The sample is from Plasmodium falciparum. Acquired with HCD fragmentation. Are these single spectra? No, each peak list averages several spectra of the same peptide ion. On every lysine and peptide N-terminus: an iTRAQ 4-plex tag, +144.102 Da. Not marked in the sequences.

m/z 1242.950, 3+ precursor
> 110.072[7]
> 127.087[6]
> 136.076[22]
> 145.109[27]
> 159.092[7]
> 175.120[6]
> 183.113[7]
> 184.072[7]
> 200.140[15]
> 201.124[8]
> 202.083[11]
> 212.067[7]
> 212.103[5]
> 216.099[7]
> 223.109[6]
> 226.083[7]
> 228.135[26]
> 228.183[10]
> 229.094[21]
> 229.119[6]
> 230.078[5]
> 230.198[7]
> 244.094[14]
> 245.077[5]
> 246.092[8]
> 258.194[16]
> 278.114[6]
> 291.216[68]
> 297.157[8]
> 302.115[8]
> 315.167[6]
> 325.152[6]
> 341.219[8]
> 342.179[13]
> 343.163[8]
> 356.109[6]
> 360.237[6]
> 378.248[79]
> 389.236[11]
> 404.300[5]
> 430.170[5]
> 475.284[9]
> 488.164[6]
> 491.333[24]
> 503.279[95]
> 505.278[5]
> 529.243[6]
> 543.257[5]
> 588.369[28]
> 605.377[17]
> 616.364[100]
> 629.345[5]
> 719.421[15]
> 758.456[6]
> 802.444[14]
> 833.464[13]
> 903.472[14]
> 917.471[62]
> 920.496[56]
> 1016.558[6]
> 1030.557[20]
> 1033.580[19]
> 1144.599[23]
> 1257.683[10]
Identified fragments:
ion	m/z
y_1 +K	291.216
y_2 +S	378.248
y_3 +L	491.333
y_4 +N	605.377
y_5 +N	719.421
y_6 +N	833.464
y_7 +S	920.496
y_8 +I	1033.580
b_1 +I	258.194
b_2 +M	389.236
b_3 +N	503.279
b_4 +I	616.364
b_5 +W	802.444
b_6 +D	917.471
b_7 +L	1030.557
b_8 +N	1144.599
b_9 +I	1257.683
y_2-H2O	360.237
y_7-NH3	903.472
y_8-NH3	1016.558
a_1	230.198
a_3	475.284
a_4	588.369
int(IS-H2O)	183.113
int(NS-H2O)	184.072
int(NI-CO)	200.140
int(IS)	201.124
int(NS)	202.083
int(NE-CO)	216.099
int(NE-H2O)	226.083
int(NI)	228.135
int(NN)	229.094
int(DL)	229.119
int(NE)	244.094
int(ED)	245.077
int(MN)	246.092
int(YN)	278.114
int(LNS-H2O)	297.157
int(WD)	302.115
int(LNS)	315.167
int(LNI)	341.219
int(NNL)	342.179
int(DLN)	343.163
int(SNNN)	430.170
int(NEED)	488.164
int(NIWD)	529.243
immonium Y	136.076
immonium W	159.092
tag ion	145.109
Likeliest peptide: IMNIWDLNILNSYNEEDMNNLISNNNLSK (very high, 99%)
Mods: only the fixed ones; Formula: C155[13C]6H256N42[15N]2O53S2; Backbone bonds with an ion: 17 of 28